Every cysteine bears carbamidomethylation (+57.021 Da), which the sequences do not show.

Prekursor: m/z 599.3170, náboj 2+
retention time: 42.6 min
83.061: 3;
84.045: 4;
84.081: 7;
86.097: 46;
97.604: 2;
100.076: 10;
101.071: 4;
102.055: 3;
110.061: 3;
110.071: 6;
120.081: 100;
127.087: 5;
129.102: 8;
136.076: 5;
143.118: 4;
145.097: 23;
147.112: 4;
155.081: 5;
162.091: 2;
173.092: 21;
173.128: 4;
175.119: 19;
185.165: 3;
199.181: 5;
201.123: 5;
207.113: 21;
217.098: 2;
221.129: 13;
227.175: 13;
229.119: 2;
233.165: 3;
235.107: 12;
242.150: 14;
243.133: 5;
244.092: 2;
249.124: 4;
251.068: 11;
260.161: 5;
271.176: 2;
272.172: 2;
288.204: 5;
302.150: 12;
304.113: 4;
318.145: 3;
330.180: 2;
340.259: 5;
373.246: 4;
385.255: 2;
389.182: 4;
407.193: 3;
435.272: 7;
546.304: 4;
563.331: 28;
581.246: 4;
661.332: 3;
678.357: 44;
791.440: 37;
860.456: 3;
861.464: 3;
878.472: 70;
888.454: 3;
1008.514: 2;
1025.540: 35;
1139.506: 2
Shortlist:
1. ATFSLDQFLR (confidence 99%)
Chemical formula: C55H84N14O16
Monoisotopic mass: 1196.6190 Da
Precursor mass error: +0.4 ppm
Share of listed intensity explained: 78%
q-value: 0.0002
From protein: Calpain catalytic domain-containing protein (pdam_00019720, A0A3M6TZA6)
Peak assignments:
84.045,immonium Q-NH3
86.097,immonium L/I
101.071,immonium Q
120.081,immonium F
145.097,a2+
155.081,b2-H2O+
173.092,b2+
173.128,internal SL-CO
175.119,y1+
201.123,internal SL
207.113,internal FS-CO
217.098,internal FS-H2O
221.129,internal TF-CO
229.119,internal LD
235.107,internal FS
244.092,internal DQ
249.124,internal TF
271.176,y2-NH3+
288.204,y2+
302.150,b3-H2O+
389.182,b4-H2O+
407.193,b4+
435.272,y3+
546.304,y4-NH3+
563.331,y4+
661.332,y5-NH3+
678.357,y5+
791.440,y6+
860.456,y7-H2O+
861.464,y7-H2O+ isotope
878.472,y7+
1008.514,y8-NH3+
1025.540,y8+

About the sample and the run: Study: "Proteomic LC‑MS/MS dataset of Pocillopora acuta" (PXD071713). Biological source: Pocillopora acuta. Conditions of this sample: material: whole larvae (pool of 10); time: stage 4 settler. The protein sample was treated with trypsin for digestion. Spectra were acquired by HCD fragmentation; the instrument was Q Exactive HF.